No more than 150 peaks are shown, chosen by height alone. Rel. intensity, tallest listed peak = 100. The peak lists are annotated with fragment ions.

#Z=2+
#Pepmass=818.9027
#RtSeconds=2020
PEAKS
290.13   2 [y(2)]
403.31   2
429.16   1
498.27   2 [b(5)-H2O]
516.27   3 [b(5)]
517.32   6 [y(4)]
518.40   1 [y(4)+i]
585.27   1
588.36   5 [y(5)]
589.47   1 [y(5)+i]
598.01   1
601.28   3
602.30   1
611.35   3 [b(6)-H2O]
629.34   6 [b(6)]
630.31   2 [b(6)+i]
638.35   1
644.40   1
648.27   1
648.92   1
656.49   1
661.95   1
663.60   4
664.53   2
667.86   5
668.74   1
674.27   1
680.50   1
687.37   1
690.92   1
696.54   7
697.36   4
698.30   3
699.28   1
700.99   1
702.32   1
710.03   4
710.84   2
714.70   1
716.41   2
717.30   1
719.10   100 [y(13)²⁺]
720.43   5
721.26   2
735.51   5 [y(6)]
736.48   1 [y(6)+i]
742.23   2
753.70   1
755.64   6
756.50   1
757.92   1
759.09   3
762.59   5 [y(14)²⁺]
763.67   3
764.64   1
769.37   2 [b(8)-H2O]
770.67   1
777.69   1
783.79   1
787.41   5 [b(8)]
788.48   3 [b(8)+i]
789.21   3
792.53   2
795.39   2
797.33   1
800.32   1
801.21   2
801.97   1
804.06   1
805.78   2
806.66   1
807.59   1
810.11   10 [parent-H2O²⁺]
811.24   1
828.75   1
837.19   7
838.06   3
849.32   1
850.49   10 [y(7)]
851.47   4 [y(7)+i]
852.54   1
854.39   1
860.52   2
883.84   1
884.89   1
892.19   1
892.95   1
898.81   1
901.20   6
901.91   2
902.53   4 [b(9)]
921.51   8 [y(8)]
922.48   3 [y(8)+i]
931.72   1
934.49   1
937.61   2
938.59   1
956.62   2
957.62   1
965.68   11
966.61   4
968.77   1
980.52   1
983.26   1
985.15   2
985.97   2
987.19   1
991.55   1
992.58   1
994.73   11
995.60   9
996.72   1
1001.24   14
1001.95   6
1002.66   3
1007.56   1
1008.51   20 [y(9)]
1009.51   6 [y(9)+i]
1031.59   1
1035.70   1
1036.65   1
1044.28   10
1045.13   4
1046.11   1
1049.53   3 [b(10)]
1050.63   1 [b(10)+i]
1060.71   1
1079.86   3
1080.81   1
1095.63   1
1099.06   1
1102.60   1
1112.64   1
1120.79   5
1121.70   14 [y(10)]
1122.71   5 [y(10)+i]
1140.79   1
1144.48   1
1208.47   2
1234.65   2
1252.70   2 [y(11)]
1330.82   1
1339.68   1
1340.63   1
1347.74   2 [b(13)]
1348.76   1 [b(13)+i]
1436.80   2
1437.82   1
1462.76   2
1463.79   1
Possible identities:
  ISPSMLSADFANLDR: 99%
Mods: none
Monoisotopic mass: 1635.7927 Da
Error: -1.1 ppm
Bond coverage: 11 of 14
Neutral mass: 1635.791 Da
Stretches of unproven order: P3-S4, N12-L13, D14-R15

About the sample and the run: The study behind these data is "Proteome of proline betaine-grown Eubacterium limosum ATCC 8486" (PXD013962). The material is from Eubacterium limosum. The study asks which enzymes let the human gut acetogen Eubacterium limosum demethylate proline betaine to N-methyl proline. Cells grown on defined medium with proline betaine were profiled by proteomics, and the proteomes were compared with lactate-grown cells to find the proline betaine:tetrahydrofolate methyltransferase system. Sample conditions: strain: ATCC 8486; material: cells; medium: defined medium with 50 mM proline betaine; treatment: growth substrate proline betaine. Digested with trypsin. The experiment used Orbitrap Fusion as its mass spectrometer. Fragment tolerance: 0.5 m/z.